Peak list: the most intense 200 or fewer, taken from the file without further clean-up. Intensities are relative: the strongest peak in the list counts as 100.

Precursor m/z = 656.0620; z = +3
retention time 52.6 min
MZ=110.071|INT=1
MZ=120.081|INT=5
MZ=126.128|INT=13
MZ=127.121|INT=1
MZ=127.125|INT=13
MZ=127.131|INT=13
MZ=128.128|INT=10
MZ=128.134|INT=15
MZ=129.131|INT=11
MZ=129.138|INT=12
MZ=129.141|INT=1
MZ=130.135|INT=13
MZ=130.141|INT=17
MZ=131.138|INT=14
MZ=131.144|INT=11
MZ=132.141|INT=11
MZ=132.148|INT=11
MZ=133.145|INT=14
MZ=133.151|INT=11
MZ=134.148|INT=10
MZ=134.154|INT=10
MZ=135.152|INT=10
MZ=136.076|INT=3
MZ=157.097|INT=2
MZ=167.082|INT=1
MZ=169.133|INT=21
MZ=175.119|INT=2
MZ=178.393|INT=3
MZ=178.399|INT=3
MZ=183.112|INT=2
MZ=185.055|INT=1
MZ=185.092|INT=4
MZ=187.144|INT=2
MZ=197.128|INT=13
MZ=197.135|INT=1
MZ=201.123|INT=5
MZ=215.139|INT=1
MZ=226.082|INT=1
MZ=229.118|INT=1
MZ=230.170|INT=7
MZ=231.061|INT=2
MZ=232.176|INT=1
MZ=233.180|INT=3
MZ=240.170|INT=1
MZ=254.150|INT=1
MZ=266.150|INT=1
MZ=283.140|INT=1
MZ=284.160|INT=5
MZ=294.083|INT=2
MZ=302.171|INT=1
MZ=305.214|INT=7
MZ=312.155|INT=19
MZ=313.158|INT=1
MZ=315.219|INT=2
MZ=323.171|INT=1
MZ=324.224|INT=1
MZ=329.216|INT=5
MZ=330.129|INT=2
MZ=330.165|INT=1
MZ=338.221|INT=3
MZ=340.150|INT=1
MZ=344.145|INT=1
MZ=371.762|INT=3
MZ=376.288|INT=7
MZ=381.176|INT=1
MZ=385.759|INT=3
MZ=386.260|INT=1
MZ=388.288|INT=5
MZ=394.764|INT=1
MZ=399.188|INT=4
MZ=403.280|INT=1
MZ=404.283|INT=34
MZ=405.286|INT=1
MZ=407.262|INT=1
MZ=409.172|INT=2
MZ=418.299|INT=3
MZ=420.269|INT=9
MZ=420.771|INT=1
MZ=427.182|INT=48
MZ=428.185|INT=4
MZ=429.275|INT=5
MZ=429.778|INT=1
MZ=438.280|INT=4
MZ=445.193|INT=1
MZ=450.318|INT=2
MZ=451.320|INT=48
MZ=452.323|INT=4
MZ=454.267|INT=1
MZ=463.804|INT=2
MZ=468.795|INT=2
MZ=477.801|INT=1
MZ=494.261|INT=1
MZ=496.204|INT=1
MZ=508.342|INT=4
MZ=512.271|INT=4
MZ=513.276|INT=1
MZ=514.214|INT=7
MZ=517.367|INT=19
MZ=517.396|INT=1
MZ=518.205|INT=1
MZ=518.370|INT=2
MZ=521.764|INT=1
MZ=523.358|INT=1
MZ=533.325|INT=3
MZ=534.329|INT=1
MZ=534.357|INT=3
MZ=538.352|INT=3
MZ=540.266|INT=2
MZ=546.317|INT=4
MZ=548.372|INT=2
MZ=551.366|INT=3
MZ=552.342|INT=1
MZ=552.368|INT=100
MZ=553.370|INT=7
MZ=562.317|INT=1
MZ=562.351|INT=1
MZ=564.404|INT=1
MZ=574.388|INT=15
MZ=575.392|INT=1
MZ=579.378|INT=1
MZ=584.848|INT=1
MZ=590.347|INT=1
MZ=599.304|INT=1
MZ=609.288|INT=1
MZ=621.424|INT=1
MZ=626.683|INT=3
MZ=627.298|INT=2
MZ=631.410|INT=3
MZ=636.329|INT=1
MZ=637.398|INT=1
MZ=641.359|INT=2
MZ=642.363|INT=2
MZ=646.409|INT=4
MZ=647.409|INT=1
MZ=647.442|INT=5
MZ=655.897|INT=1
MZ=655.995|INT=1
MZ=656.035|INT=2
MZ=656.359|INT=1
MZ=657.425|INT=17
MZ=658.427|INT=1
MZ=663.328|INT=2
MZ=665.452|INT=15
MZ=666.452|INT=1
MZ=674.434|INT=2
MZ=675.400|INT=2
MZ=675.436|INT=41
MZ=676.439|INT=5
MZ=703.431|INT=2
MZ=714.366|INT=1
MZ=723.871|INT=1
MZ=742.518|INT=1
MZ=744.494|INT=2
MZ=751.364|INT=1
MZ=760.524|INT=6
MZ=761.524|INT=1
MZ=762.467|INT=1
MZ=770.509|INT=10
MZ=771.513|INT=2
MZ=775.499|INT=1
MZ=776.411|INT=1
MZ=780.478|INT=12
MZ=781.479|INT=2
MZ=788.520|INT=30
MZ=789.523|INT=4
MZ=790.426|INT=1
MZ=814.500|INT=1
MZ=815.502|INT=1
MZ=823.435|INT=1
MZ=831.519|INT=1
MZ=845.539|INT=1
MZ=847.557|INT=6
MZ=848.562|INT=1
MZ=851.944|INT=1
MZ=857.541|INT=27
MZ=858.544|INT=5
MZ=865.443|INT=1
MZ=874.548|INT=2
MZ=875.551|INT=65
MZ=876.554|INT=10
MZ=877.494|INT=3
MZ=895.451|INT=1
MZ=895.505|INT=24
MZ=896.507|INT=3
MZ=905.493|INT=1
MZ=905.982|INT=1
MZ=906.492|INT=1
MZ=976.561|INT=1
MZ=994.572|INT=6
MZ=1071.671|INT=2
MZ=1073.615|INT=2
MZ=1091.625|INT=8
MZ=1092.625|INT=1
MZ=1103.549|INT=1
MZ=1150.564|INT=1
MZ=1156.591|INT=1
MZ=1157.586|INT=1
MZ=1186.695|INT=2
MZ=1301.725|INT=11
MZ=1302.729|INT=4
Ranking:
1. [+304.2071]-VIGTLSPVDDITK[+304.2071]	99%
PTMs: a TMTpro tag on the N-terminus and a TMTpro tag on K13
Calculated monoisotopic mass: 1965.1643 Da
Matched intensity: 81%
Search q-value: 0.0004
Protein's organism: Saccharomyces cerevisiae
Precursor neutral mass: 1965.164 Da
Residues whose order the peaks leave open: none
Fragment annotation: 451.32: y1, 552.37: y2, 665.45: y3, 780.48: y4, 895.51: y5, 994.57: y6, 1091.63: y7, 546.32: y7++, 404.28: b1, 517.37: b2, 574.39: b3, 675.44: b4, 788.52: b5, 875.55: b6, 1071.67: b8, 1186.70: b9, 1301.73: b10, 534.36: y2-H2O, 647.44: y3-H2O, 324.22: y3-H2O++, 762.47: y4-H2O, 877.49: y5-H2O, 976.56: y6-H2O, 1073.62: y7-H2O, 770.51: b5-H2O, 857.54: b6-H2O, 376.29: a1, 760.52: a5, 847.56: a6, 157.10: int SP-CO, 167.08: int SP-H2O, 169.13: int PV-CO, 183.11: int LS-H2O, 185.09: int SP, 187.14: int TL-CO, 197.13: int PV, 201.12: int LS, 215.14: int TL, 229.12: int DI, 231.06: int DD, 266.15: int SPV-H2O, 284.16: int SPV, 302.17: int TLS, 312.16: int PVD, 330.13: int VDD, 330.17: int DIT, 344.15: int DDI, 399.19: int SPVD, 427.18: int PVDD, 445.19: int DDIT, 540.27: int PVDDI, 305.21: tag ion, 126.13: tag reporter, 127.12: tag reporter, 127.13: tag reporter, 127.13: tag reporter, 128.13: tag reporter, 128.13: tag reporter, 129.13: tag reporter, 129.14: tag reporter, 129.14: tag reporter, 130.14: tag reporter, 130.14: tag reporter, 131.14: tag reporter, 131.14: tag reporter, 132.14: tag reporter, 132.15: tag reporter, 133.15: tag reporter, 133.15: tag reporter, 134.15: tag reporter, 134.15: tag reporter, 135.15: tag reporter, 313.16: int PVD M+1, 405.29: b1 M+1, 428.19: int PVDD M+1, 452.32: y1 M+1, 518.37: b2 M+1, 553.37: y2 M+1, 575.39: b3 M+1, 666.45: y3 M+1, 676.44: b4 M+1, 761.52: a5 M+1, 771.51: b5-H2O M+1, 781.48: y4 M+1, 789.52: b5 M+1, 848.56: a6 M+1, 858.54: b6-H2O M+1, 876.55: b6 M+1, 896.51: y5 M+1, 1092.63: y7 M+1, 1302.73: b10 M+1

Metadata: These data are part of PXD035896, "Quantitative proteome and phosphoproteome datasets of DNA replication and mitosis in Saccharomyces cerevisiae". Organism of origin: Saccharomyces cerevisiae. The sample: strain: W303; material: cells; genotype: wild type; medium: YEPD (yeast extract, peptone, glucose); method: TMT isobaric labelling. The digestion used trypsin. For these spectra the fragmentation method was HCD.